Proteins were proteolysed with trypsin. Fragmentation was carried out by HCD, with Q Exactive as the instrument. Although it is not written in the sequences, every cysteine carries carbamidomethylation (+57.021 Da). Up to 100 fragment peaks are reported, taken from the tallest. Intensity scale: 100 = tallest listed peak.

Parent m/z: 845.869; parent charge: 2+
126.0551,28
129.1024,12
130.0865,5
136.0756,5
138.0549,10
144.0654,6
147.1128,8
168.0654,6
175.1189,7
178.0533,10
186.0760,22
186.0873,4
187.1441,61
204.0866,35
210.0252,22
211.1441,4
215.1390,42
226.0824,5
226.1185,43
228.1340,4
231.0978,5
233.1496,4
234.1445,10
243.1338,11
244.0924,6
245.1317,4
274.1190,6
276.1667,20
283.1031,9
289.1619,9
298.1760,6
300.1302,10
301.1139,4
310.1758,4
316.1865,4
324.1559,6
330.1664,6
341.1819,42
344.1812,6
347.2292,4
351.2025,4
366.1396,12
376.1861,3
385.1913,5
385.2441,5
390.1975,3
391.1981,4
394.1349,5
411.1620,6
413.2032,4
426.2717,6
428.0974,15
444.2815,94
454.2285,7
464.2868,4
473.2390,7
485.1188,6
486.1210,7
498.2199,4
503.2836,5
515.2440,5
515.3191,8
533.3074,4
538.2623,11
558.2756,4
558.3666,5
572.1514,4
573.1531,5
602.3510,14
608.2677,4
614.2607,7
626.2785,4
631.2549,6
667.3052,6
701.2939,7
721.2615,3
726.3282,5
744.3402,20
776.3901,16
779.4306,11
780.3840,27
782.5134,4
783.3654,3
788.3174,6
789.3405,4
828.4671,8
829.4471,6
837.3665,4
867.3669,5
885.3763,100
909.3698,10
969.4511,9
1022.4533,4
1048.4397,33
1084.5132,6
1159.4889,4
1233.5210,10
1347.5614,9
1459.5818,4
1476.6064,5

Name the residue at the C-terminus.
K, lysine.

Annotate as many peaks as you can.
147.1128: y1; 310.1758: y2; 454.2285: y4; 614.2607: y5; 701.2939: y6; 788.3174: y7; 885.3763: y8; 1048.4397: y9; 1233.5210: y11; 1347.5614: y12; 1476.6064: y13; 215.1390: b2; 344.1812: b3; 515.2440: b5; 129.1024: y1-H2O; 130.0865: y1-NH3; 867.3669: y8-H2O; 1459.5818: y13-NH3; 498.2199: b5-NH3; 626.2785: b6-NH3; 789.3405: b7-NH3; 187.1441: a2; 316.1865: a3; 837.3665: precursor-NH3 2+; 283.1031: internal ENG-H2O; 300.1302: internal NGQ; 301.1139: internal ENG; 136.0756: Y immonium

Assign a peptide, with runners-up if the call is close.
- TLENGQYPSSCGSYK, near certain, 99%

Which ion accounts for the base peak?
That peak, m/z 885.3763, is y8: the last 8 residues (PSSCGSYK), charge 1+.

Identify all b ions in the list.
b2, b3 and b5.

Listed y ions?
y1, y2, y4, y5, y6, y7, y8, y9, y11, y12 and y13.

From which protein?
Reverse transcriptase domain-containing protein (PLOB_00022481, A0ABN8RQU4), residues 417 to 431.